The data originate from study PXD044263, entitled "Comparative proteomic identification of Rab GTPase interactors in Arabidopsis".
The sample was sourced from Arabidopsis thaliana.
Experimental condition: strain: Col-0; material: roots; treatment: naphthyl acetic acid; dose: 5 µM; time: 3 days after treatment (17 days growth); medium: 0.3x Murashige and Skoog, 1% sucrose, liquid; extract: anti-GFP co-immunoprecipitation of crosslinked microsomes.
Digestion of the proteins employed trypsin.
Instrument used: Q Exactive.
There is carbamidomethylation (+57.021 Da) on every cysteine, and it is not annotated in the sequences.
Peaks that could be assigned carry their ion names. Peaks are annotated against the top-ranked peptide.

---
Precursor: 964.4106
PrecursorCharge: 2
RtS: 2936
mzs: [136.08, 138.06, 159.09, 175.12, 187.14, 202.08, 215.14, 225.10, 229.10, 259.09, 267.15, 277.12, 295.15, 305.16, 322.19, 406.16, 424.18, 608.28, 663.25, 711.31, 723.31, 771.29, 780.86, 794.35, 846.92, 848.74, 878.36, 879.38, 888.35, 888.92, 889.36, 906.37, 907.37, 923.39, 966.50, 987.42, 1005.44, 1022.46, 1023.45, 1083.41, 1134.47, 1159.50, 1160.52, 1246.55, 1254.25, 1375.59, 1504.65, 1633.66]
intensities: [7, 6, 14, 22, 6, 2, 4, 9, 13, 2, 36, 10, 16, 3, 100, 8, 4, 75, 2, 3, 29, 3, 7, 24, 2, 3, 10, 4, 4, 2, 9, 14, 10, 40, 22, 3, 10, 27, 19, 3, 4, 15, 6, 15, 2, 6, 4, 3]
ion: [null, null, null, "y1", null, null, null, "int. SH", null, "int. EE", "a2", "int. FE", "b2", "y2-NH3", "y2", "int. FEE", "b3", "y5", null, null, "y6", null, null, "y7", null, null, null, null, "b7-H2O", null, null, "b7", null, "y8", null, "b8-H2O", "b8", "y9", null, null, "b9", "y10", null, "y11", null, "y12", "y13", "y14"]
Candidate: FFEEESHVEAN(deam)GNDFR
How sure: 99%
Other contenders: none close
Monoisotopic mass: 1926.8020 Da
Mass error: +2.4 ppm
Explained intensity: 76%
Cleavages seen: 12 of 15
Neutral mass: 1926.807 Da
Order not shown by the fragments: G12-D14